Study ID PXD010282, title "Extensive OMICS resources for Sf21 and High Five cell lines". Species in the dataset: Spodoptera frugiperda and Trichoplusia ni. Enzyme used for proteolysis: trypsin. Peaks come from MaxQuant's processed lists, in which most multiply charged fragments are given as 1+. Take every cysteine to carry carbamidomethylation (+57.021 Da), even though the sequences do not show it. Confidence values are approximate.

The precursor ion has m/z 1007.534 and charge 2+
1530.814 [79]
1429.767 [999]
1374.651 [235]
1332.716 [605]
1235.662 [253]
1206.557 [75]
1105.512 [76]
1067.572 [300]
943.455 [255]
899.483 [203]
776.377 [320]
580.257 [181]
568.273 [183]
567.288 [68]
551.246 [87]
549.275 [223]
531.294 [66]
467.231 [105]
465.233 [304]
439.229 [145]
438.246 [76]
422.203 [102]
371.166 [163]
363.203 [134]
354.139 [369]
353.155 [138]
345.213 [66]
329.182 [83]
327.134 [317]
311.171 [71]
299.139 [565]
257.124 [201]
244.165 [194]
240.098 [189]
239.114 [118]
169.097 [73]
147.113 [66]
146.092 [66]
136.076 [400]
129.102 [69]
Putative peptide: QQNITPPPAPAPETNITPK
Estimated probability: 99%
Theoretical neutral mass: 2013.0531 Da; Matched intensity: 57%; Cleavages seen: 11 of 18; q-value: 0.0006; Measured neutral mass: 2013.053 Da; Residues the ladder does not order: P8-A9, P10-A11, P12-I16
Assignments: {"y1": 147.113, "y2": 244.165, "y3": 345.213, "y8": 899.483, "y10": 1067.572, "y12": 1235.662, "y13": 1332.716, "y14": 1429.767, "y15": 1530.814, "b2": 257.124, "b3": 371.166, "y1-H2O": 129.102, "b2-H2O": 239.114, "b2-NH3": 240.098, "b3-H2O": 353.155, "b3-NH3": 354.139, "b5-H2O": 567.288, "b5-NH3": 568.273, "internal PA": 169.097, "internal NIT-H2O": 311.171, "internal NIT": 329.182, "internal PPPA": 363.203, "internal PPPAPA": 531.294}